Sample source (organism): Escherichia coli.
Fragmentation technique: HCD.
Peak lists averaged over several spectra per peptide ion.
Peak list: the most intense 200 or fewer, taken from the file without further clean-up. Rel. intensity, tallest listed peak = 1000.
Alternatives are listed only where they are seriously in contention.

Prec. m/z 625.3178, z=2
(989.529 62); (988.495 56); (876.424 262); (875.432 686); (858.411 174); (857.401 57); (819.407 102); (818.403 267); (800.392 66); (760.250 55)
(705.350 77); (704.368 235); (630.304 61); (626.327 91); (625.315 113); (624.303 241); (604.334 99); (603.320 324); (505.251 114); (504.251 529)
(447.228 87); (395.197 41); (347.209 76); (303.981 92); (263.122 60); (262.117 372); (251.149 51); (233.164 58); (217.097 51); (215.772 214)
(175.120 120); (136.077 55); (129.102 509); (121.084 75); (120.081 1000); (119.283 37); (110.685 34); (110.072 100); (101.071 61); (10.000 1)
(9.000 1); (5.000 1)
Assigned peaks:
y1	175.12
y5	447.23
y6	504.25
y7	603.32
y8	704.37
y9	818.40
y10	875.43
y11	988.50
b3	262.12
y9-H2O	800.39
y10-NH3	858.41
parent^2	625.32
Imm-F	120.08
Imm-F iso1	121.08
b3 iso1	263.12
y6 iso1	505.25
y7 iso1	604.33
y9 iso1	819.41
y10 iso1	876.42
Ranked matches: {"GGFLGNTVGGGTGR": "confident, 99%"}
Modified residues: none | Theoretical neutral mass: 1248.6211 Da | Share of listed intensity explained: 70% | Bonds covered: 8 of 13 | Protein match: Outer membrane lipoprotein SlyB (slyB, P0A905) | Residues: 71-84